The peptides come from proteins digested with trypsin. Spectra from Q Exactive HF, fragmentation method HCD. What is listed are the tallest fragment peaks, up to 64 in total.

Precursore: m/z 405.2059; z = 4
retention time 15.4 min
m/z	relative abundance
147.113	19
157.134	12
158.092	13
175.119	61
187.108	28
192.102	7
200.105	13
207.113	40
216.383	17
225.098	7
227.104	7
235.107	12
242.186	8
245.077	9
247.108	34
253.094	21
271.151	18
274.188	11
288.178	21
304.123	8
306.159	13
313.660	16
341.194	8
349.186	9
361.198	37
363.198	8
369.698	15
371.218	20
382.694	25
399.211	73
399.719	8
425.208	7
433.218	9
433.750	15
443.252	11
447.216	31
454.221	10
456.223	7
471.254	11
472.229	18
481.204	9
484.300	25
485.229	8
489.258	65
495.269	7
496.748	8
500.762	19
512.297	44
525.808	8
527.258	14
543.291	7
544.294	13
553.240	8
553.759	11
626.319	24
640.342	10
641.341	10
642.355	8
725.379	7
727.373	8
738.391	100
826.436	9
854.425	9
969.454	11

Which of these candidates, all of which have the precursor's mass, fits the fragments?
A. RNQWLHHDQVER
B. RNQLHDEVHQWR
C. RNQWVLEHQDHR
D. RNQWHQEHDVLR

B, sequence RNQLHDEVHQWR.

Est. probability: 99%
Labelled peaks: 175.119 = y1, 361.198 = y2, 489.258 = y3, 626.319 = y4, 313.660 = y4++, 725.379 = y5, 363.198 = y5++, 854.425 = y6, 969.454 = y7, 485.229 = y7++, 553.759 = y8++, 271.151 = b2, 399.211 = b3, 200.105 = b3++, 512.297 = b4, 382.694 = b6++, 447.216 = b7++, 496.748 = b8++, 158.092 = y1-NH3, 472.229 = y3-NH3, 495.269 = b4-NH3, 371.218 = a3, 484.300 = a4, 225.098 = internal HD-CO, 245.077 = internal DE, 253.094 = internal HD, 481.204 = internal HDEV